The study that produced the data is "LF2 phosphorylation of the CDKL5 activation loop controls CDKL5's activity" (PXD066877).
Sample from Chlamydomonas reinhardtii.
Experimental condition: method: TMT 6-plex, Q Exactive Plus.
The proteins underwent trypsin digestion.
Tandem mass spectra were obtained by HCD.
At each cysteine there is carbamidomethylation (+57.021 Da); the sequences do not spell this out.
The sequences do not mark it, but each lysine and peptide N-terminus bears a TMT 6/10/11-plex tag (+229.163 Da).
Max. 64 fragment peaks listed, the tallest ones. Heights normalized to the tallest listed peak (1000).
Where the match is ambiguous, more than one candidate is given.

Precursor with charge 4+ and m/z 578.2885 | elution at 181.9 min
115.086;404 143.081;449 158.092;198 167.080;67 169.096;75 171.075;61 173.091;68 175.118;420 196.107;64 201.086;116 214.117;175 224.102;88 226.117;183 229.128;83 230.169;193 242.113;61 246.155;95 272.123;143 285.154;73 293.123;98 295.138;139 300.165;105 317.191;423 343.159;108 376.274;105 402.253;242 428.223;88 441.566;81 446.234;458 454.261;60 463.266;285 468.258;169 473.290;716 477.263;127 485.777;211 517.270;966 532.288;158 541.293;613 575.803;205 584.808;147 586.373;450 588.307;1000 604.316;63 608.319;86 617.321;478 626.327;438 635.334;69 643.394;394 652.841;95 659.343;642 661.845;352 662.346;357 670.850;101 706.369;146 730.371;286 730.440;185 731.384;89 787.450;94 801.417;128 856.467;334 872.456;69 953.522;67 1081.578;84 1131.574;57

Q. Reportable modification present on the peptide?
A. Yes. Modification entry: phosphorylation on S8.

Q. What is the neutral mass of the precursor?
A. The neutral mass is 2309.125 Da, from (m/z − 1.00728) × 4.

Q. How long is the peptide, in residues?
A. 23 amino acid residues.

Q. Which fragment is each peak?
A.
115.086: int(AA-CO)
143.081: int(AA)
158.092: y_1-NH3
173.091: int(TA)
175.118: y_1
201.086: int(AE)
214.117: int(AAA)
226.117: int(PQ)
229.128: y_2-NH3
230.169: tag ion
246.155: y_2
272.123: int(AAE)
285.154: int(AAAA)
300.165: y_3-NH3
317.191: y_3
343.159: int(AAAE)
402.253: b_2
428.223: y_4-H2O
446.234: y_4
473.290: b_3
517.270: y_5
586.373: b_4
588.307: y_6
643.394: b_5
659.343: y_7
787.450: b_7
801.417: y_9
856.467: b_8-H3PO4
872.456: y_10
953.522: b_9-H3PO4
1081.578: b_10-H3PO4
1131.574: y_13

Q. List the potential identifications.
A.
- TAALGSGS[+79.9663]PQSTAAAAAAAEAAR (fairly high)
- TAALGS[+79.9663]GSPQSTAAAAAAAEAAR (very low)
Positional isomers that this scan does not fully resolve.

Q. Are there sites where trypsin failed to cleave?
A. There are none.

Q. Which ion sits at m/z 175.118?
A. Peak m/z 175.118 -> y_1: the last residue (R), charge 1+.

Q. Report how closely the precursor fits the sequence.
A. Theoretical m/z = 578.2877, thus error = +1.4 ppm.

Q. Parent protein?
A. Uncharacterized protein (CHLRE_10g458600v5, A0A2K3DBQ1), residues 128 to 150.